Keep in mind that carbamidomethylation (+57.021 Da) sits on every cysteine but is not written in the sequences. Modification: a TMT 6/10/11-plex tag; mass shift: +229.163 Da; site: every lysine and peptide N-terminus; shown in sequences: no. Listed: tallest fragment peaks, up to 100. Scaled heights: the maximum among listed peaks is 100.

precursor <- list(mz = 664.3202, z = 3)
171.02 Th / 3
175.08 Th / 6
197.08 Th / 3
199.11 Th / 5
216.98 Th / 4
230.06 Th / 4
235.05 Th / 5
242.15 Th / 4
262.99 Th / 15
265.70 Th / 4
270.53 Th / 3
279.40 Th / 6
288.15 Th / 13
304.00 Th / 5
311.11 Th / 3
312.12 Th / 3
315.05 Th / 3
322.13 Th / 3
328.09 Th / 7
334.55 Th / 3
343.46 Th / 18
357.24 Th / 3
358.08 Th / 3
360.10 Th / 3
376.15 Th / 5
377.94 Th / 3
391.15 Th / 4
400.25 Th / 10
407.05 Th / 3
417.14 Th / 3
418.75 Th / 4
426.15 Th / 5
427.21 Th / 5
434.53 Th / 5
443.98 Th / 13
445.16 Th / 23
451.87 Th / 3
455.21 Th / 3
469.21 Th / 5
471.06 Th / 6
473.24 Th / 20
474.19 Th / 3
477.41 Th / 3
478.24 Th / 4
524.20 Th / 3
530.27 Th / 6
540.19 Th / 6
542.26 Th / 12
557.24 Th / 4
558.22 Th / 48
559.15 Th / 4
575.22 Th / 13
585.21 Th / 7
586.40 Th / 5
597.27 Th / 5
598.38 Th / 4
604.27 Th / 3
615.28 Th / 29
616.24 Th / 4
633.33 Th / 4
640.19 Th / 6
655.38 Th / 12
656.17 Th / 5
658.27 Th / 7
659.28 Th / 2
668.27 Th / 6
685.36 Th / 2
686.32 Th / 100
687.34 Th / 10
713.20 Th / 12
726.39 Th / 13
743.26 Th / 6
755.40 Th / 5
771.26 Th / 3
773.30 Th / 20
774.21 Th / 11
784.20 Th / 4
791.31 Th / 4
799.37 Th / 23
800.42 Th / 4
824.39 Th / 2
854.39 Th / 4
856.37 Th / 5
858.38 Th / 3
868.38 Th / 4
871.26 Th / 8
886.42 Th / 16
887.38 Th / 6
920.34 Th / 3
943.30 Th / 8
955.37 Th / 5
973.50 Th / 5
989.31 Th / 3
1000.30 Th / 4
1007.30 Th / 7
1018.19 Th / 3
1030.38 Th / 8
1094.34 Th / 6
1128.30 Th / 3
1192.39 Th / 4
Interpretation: AGSLQLSSM[Oxidation]SAGNSS[Phospho]LR (prob. 90%); AGSLQLSSM[Oxidation]SAGNS[Phospho]SLR (prob. 10%)
Too few site-determining ions to place the modification firmly.
Modified residues: oxidation on M9 and phosphorylation on S15 | Share of listed intensity explained: 49% | Protein: Cordon-bleu protein-like 1 (COBLL1, Q53SF7) | Species: Homo sapiens
Fragment assignments (top candidate): 686.32 [b5], 558.22 [b4 or y5-H3PO4], 615.28 [y6-H3PO4], 445.16 [b3], 799.37 [b6], 773.30 [y8-H3PO4], 886.42 [b7], 288.15 [y2], 542.26 [y4], 713.20 [y6], 774.21 [y8-H3PO4 M+1], 400.25 [b6²⁺], 687.34 [b5 M+1], 871.26 [y8], 175.08 [y1], 887.38 [b7 M+1], 973.50 [b8], 784.20 [y7], 1192.39 [y11], 868.38 [b7-H2O], 616.24 [y6-H3PO4 M+1], 800.42 [b6 M+1], 920.34 [y9-H3PO4], 417.14 [a3], 455.21 [y3]

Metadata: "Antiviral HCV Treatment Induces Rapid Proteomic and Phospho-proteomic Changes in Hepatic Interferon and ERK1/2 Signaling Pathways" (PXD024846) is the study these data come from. Organism(s): Homo sapiens. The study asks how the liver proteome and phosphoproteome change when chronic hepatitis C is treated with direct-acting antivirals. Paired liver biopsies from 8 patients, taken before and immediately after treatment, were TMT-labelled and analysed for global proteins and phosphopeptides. Recorded for this sample: material: liver biopsy; clinical group: chronic hepatitis C virus infection; treatment: before and after direct-acting antiviral therapy mixed in TMT plex. Instrument of acquisition: Orbitrap Fusion. The fragment scans are low resolution (about ±0.5 m/z).